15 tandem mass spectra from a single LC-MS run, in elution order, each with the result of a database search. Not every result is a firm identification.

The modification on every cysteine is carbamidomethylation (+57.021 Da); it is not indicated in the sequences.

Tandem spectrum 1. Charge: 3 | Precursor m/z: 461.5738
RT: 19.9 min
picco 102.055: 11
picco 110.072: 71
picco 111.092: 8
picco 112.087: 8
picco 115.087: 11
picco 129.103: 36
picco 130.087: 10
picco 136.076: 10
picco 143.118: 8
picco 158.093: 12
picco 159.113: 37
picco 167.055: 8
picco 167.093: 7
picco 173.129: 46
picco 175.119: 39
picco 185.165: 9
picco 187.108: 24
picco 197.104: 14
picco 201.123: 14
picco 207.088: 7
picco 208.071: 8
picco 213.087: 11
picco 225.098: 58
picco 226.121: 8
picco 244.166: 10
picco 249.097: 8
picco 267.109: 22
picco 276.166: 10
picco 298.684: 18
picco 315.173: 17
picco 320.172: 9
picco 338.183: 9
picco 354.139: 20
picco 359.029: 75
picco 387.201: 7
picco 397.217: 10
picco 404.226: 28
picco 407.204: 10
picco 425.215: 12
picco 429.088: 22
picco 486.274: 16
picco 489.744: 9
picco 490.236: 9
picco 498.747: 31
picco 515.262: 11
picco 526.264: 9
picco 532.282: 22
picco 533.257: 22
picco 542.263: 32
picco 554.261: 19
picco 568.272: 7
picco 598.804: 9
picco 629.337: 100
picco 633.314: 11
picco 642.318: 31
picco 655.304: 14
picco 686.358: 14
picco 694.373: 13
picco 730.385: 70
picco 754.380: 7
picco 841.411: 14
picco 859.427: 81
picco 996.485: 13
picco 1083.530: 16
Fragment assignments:
175.119	y1
404.226	y4
532.282	y5
629.337	y6
315.173	y6 2+
354.139	b3
554.261	b5
754.380	b7
158.093	y1-NH3
387.201	y4-NH3
515.262	y5-NH3
225.098	a2
526.264	a5
110.072	immonium H
112.087	immonium R-NH3
Call: HDTVTLSPQATGR, very low, 15%; or HDTVTLSQPATGR, very low, 15%
These differ by one swap of neighbours.

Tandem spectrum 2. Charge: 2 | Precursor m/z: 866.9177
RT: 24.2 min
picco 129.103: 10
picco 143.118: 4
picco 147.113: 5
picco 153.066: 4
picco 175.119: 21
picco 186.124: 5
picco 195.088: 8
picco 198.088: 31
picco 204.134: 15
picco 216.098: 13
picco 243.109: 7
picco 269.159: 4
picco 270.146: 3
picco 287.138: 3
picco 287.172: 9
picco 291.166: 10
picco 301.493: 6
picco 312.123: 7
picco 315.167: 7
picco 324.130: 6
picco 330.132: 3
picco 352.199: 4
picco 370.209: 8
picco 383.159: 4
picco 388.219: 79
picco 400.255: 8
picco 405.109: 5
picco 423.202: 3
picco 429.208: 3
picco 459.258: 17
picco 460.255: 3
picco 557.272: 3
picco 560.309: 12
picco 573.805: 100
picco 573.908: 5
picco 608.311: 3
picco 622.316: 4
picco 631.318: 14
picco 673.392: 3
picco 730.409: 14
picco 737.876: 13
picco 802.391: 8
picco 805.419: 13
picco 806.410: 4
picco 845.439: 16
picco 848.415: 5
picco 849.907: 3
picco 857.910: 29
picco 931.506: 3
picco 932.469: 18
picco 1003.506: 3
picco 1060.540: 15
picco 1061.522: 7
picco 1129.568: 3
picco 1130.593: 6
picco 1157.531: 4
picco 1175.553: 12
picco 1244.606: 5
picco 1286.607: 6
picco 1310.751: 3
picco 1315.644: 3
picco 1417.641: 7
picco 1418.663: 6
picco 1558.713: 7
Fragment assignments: nothing assigned
Call: unknown

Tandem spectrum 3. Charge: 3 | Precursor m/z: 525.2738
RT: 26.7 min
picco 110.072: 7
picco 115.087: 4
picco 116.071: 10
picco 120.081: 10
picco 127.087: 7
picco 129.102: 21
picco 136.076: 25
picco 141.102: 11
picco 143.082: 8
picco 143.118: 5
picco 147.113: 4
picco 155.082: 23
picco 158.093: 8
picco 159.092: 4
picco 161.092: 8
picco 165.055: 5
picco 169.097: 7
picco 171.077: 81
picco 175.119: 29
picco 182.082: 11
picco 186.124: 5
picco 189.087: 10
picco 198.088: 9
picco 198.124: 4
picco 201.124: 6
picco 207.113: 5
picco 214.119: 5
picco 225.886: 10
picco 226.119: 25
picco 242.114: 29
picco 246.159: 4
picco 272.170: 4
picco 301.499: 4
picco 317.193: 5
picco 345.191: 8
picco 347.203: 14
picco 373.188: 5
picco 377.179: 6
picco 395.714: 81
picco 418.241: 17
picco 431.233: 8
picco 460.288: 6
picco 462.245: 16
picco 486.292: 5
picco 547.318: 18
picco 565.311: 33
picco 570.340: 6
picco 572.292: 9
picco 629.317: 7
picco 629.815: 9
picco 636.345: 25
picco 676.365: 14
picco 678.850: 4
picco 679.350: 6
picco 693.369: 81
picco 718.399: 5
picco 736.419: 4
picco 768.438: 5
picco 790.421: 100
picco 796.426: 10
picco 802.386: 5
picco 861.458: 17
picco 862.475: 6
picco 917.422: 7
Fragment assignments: nothing assigned
Call: unknown

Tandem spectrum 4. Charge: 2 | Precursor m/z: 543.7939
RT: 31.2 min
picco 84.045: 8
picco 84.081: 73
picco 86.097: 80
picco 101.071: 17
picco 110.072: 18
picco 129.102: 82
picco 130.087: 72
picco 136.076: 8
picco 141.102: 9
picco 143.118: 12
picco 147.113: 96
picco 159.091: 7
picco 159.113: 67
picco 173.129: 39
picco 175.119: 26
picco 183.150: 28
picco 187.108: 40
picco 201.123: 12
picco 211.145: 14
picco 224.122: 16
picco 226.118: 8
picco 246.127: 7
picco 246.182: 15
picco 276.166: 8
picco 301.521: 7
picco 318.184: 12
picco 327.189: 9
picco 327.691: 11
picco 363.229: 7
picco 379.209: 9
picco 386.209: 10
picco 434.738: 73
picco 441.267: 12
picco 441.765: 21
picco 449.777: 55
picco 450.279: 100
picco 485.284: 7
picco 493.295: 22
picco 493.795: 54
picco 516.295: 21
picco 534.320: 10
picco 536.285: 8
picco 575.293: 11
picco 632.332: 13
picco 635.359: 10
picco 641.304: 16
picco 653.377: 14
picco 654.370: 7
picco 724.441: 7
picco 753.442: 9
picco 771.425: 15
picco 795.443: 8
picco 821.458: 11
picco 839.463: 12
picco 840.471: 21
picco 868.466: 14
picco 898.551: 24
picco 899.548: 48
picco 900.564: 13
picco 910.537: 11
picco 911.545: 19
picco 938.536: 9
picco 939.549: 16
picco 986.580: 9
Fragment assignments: nothing assigned
Call: none found

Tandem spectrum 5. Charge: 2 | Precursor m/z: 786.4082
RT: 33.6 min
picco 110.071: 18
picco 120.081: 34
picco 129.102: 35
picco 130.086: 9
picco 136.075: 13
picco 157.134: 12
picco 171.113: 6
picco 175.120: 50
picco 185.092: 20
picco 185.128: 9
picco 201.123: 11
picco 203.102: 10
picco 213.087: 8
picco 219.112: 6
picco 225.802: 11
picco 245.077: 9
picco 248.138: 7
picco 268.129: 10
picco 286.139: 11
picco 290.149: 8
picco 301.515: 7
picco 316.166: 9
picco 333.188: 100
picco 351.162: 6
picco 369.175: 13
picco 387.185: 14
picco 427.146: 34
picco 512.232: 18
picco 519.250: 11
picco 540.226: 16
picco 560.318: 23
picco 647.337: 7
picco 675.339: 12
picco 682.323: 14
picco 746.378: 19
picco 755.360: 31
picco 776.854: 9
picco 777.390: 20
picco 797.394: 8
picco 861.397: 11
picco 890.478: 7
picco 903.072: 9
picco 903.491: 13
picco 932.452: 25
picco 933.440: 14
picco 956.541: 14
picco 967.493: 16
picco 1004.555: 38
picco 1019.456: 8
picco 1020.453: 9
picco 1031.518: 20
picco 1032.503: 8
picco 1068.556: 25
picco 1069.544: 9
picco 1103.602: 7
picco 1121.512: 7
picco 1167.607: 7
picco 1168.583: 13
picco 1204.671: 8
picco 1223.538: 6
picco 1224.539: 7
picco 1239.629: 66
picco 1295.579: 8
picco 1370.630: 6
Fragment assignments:
175.120	y1
333.188	y3
682.323	y6
185.128	b2
316.166	b3
890.478	b8
1239.629	b11
1167.607	y10-H2O
1168.583	y10-NH3
157.134	a2
777.390	parent-H2O 2+
110.071	immonium H
136.075	immonium Y
Call: ALMAAYRLPHDGTR, very low, 35%

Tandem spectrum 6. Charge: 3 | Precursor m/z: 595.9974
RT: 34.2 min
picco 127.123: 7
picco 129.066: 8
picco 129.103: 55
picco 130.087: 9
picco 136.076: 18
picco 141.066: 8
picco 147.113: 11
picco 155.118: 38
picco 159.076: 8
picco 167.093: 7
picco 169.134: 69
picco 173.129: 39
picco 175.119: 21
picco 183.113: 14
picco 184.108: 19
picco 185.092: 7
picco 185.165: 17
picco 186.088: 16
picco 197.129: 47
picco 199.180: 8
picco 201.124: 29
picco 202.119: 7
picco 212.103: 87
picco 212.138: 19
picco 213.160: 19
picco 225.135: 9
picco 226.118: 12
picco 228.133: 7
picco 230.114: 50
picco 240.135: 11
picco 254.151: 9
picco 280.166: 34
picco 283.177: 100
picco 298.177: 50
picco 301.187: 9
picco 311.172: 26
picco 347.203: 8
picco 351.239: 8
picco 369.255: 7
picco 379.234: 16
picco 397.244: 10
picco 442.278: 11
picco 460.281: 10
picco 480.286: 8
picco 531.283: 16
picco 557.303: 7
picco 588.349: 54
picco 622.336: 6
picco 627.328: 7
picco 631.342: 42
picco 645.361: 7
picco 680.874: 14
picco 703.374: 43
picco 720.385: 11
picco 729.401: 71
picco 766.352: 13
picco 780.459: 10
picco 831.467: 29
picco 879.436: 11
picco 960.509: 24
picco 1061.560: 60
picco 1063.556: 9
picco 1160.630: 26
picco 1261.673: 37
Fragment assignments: nothing assigned
Call: no peptide assigned

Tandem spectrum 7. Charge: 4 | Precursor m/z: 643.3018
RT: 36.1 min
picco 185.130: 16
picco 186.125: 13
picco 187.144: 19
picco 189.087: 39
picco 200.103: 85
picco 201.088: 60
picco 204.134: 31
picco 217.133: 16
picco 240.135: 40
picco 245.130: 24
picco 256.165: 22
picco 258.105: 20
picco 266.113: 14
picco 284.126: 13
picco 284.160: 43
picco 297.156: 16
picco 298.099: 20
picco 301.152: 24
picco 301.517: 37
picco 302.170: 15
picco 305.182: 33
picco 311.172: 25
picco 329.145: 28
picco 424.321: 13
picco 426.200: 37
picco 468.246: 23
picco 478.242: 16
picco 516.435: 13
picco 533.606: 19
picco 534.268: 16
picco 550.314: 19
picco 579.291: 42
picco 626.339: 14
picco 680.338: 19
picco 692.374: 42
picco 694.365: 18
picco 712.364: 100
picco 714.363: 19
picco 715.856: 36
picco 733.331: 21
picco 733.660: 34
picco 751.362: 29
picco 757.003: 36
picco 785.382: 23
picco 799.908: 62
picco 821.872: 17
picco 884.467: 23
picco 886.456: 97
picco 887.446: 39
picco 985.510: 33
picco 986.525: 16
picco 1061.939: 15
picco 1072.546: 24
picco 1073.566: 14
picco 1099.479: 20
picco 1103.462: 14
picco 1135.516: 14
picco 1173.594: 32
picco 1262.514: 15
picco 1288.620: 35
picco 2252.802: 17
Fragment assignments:
204.134	y2
305.182	y3
468.246	y4
712.364	y6
733.331	y19 3+
757.003	y20 3+
189.087	b2
302.170	b3
186.125	y2-H2O
284.160	b3-H2O
733.660	y19 3+ isotope
Call: STIASGNVRAEVCSECHPFYTGK, fairly high, 90%
Monoisotopic mass: 2569.1690 Da; Order not shown by the fragments: S1-T2, S5-H17, P18-F19, G22-K23

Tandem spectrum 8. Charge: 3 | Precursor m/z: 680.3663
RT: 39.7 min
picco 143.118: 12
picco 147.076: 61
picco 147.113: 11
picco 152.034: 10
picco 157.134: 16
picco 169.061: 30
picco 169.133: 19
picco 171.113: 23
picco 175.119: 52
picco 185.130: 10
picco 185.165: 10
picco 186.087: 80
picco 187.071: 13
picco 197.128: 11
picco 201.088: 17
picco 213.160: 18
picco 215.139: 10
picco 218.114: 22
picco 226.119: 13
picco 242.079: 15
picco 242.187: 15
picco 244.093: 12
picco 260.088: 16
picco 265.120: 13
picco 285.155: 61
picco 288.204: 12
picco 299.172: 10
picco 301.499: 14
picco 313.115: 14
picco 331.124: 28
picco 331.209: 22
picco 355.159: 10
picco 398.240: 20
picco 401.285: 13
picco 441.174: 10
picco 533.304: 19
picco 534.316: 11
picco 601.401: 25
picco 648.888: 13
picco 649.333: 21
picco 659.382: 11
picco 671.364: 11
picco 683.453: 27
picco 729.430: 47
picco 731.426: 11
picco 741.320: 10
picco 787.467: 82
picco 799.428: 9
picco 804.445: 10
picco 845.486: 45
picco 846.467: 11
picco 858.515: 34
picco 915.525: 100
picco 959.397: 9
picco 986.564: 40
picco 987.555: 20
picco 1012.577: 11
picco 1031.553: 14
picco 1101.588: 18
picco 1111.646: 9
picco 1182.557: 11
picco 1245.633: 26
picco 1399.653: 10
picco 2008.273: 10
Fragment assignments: nothing assigned
Call: not identified

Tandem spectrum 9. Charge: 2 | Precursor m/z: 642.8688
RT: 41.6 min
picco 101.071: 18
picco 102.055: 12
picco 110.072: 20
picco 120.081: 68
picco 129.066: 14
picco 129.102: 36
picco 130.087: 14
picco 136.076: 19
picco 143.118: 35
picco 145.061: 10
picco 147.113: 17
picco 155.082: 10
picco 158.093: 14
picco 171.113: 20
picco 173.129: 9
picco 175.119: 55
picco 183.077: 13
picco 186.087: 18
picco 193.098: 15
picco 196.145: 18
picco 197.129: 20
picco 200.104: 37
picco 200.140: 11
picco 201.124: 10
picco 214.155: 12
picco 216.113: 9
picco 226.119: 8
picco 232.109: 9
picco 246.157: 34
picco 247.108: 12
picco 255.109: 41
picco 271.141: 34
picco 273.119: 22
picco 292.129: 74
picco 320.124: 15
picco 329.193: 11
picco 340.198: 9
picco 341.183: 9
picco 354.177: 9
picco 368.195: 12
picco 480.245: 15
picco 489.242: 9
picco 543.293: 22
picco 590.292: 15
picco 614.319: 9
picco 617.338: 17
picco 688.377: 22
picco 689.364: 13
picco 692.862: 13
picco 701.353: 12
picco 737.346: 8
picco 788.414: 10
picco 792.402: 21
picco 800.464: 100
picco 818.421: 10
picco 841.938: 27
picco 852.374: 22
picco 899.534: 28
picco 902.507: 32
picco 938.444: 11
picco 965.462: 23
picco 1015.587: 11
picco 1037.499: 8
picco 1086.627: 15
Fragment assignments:
175.119	y1
246.157	y2
800.464	y8
899.534	y9
186.087	b2
273.119	b3
255.109	b3-H2O
368.195	b4-H2O
158.093	a2
Call: ANSIVPSVTAVAR, fairly high, 90%
Monoisotopic mass: 1283.7197 Da; Order not shown by the fragments: A1-N2, P6-V11

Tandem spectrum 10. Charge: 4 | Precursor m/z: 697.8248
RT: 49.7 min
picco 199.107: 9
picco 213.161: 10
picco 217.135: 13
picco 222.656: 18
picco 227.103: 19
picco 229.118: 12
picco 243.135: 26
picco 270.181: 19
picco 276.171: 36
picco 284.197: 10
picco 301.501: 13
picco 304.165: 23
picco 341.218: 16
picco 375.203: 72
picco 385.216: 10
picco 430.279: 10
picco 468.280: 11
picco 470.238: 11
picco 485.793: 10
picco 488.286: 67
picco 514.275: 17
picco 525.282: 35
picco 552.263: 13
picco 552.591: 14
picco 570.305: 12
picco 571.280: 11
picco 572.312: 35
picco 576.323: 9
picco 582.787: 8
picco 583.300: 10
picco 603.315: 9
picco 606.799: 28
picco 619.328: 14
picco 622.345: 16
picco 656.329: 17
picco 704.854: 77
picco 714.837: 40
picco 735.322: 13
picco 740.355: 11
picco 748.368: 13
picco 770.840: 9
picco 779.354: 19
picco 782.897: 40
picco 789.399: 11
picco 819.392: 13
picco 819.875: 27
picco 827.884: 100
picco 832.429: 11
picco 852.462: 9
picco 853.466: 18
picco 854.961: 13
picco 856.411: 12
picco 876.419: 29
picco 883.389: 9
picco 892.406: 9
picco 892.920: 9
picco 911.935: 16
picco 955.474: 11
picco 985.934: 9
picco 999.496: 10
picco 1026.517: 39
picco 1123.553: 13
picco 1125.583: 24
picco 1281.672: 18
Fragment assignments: nothing assigned
Call: none found

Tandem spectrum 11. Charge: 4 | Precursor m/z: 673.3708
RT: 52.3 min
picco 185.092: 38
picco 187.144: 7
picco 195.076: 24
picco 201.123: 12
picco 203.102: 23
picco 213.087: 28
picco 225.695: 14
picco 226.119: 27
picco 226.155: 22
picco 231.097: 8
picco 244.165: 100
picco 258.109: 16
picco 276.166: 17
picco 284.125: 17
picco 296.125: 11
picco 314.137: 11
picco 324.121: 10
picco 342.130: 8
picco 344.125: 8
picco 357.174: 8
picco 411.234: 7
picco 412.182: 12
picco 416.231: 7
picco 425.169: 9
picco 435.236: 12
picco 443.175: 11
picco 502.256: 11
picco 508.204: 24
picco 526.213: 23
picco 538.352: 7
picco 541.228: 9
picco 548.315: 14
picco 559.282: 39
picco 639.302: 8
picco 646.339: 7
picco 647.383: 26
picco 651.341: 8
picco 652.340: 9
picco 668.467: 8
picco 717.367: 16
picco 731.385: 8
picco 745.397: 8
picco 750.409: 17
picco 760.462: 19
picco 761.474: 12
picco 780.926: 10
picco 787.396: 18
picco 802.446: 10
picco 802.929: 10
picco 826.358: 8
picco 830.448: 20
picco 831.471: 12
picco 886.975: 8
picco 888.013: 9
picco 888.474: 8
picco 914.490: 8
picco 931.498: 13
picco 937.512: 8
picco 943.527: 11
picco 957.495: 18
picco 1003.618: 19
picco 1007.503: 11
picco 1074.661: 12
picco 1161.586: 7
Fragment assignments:
244.165	y2
668.467	y6
1003.618	y9
1074.661	y10
231.097	b2
226.155	y2-H2O
213.087	b2-H2O
342.130	b3-H2O
443.175	b4-H2O
203.102	a2
435.236	PTHV internal
548.315	PTHVL internal
647.383	PTHVLV internal
Call: ETETTLAFRDINPQAPTHVLVIPK, low, 60%

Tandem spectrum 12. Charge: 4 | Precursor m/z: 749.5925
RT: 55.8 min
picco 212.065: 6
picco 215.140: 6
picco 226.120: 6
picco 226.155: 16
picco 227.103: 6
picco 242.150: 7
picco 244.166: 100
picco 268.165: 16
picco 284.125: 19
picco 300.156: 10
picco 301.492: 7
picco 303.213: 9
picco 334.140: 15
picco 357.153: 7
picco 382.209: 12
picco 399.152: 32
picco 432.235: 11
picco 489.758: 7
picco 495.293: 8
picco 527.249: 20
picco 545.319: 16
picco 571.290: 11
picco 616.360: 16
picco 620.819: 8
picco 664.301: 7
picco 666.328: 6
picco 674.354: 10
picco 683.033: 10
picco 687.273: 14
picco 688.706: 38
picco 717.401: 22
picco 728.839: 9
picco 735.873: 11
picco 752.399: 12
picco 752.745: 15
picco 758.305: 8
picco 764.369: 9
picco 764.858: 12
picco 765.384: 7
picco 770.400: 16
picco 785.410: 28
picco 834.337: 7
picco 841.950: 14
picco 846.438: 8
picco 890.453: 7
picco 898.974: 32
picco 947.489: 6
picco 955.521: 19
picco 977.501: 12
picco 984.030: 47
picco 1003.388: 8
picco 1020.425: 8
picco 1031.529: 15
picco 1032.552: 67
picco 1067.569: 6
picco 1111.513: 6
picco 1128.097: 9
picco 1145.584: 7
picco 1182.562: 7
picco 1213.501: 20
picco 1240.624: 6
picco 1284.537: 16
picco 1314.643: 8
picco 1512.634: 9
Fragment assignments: nothing assigned
Call: no peptide assigned

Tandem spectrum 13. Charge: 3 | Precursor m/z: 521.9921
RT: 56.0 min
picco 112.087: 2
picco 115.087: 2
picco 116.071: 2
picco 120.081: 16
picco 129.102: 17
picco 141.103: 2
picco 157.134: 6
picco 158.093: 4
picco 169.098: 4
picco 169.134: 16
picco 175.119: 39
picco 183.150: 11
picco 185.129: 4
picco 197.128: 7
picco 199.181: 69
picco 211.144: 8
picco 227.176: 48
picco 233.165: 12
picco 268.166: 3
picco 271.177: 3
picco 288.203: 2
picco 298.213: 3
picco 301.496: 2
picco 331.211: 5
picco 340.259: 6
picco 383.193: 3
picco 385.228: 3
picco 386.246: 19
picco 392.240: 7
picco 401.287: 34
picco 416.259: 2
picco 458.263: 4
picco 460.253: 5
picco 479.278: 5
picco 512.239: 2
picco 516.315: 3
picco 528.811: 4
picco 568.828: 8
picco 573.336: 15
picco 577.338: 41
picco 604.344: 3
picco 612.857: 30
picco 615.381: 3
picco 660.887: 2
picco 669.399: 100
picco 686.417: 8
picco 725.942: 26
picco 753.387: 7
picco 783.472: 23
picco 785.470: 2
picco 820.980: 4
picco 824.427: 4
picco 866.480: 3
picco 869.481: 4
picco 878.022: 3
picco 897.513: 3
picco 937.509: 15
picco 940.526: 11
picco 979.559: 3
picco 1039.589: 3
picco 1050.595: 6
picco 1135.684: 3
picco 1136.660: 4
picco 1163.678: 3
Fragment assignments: nothing assigned
Call: none found
Part of the spectrum fits: FLPLIEGVR (2+, m/z 522.32): y1 175.119, y3 331.211, y4 460.253, y5 573.336, y6 686.417, y7 783.472

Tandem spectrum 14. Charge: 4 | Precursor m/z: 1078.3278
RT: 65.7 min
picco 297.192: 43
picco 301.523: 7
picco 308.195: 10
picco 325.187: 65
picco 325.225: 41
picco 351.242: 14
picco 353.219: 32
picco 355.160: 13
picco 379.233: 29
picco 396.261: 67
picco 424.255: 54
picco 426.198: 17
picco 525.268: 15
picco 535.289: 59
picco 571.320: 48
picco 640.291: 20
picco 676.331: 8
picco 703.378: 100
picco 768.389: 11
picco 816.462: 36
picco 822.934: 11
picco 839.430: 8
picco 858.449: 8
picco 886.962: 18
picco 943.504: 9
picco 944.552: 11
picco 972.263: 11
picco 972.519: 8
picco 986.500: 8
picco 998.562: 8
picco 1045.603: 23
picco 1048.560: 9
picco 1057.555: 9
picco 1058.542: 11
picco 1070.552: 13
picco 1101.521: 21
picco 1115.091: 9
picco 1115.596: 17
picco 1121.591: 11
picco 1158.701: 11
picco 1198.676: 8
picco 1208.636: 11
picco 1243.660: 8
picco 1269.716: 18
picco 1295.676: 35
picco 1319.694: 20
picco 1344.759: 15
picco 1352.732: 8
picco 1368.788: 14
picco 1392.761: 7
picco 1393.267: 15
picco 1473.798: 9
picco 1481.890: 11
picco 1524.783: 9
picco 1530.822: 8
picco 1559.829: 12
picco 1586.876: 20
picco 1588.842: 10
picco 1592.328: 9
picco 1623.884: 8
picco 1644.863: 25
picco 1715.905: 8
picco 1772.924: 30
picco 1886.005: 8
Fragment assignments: nothing assigned
Call: unassigned

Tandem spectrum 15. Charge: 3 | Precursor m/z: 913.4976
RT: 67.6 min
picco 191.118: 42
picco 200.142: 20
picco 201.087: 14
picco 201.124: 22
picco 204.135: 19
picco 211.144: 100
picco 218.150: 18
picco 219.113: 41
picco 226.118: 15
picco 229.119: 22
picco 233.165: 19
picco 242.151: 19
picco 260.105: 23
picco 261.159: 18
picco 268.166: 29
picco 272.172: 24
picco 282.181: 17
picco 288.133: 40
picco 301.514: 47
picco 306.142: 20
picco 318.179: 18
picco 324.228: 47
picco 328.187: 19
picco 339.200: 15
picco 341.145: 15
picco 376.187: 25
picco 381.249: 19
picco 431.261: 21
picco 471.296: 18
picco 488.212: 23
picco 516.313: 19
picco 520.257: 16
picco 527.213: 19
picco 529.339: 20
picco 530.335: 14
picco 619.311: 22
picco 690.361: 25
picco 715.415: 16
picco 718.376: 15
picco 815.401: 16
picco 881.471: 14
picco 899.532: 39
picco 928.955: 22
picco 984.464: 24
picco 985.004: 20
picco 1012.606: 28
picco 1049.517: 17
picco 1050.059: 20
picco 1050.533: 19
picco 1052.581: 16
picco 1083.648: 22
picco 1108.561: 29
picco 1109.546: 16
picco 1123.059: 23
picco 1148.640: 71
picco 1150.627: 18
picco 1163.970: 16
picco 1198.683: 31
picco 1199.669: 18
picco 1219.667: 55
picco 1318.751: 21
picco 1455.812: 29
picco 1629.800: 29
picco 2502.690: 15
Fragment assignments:
218.150	y2
516.313	y6
1108.561	y11
1629.800	y16
815.401	y16 2+
928.955	y18 2+
1049.517	y20 2+
1123.059	y21 2+
268.166	b3
381.249	b4
201.124	y2-NH3
984.464	y19-NH3 2+
Call: GIPLLFLQNISGFMVGKDYEAGGIAK, fairly high, 90%
Monoisotopic mass: 2737.4513 Da; Order not shown by the fragments: G1-P3, L7-Q8, N9-I10, S11-V15, G16-E20, A21-I24, A25-K26

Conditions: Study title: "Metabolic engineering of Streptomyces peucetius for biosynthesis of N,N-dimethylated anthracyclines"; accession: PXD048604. The biological material was derived from Streptomyces peucetius subsp. caesius. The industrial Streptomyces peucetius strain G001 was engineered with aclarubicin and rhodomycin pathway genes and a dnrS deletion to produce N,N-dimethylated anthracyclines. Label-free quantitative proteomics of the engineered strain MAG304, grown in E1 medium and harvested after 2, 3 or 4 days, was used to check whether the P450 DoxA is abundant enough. Proteins were proteolysed with trypsin. The instrument was Q Exactive HF, and the fragmentation method was HCD.